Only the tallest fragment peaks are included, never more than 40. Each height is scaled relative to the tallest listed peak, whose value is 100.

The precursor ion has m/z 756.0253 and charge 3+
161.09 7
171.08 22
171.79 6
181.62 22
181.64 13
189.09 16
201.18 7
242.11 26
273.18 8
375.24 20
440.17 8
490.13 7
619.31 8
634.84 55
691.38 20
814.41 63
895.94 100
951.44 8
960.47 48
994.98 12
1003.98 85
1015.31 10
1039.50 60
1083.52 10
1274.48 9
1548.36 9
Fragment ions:
- y3 +TVR, 375.24
- y5 +ED, 619.31
- y11(2+), 634.84
- y12(2+) +I, 691.38
- y14(2+) +DM, 814.41
- y15(2+) +Y, 895.94
- y16(2+) +E, 960.47
- y17(2+) +S, 1003.98
- y18(2+) +A, 1039.50
- b2 +TS, 189.09
- y16-H2O(2+), 951.44
- y17-H2O(2+), 994.98
- b2-H2O, 171.08
- b3-H2O, 242.11
- a2, 161.09
Assignment: TSASEYDMIPIRPGEEDTVR (prob. 0.90)
Molecular formula: C95H152N26O36S
Precursor error: -1.9 ppm
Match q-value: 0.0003

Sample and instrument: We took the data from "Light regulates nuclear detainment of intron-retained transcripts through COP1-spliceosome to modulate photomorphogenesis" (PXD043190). The sample analysed here came from Arabidopsis thaliana. Conditions of this sample: genotype: DCS2 overexpression (YFP tag); treatment: immunoprecipitation bait DCS2 (YFP tag). Protease used: trypsin. For these measurements the instrument was Orbitrap Fusion and fragmentation was done by HCD.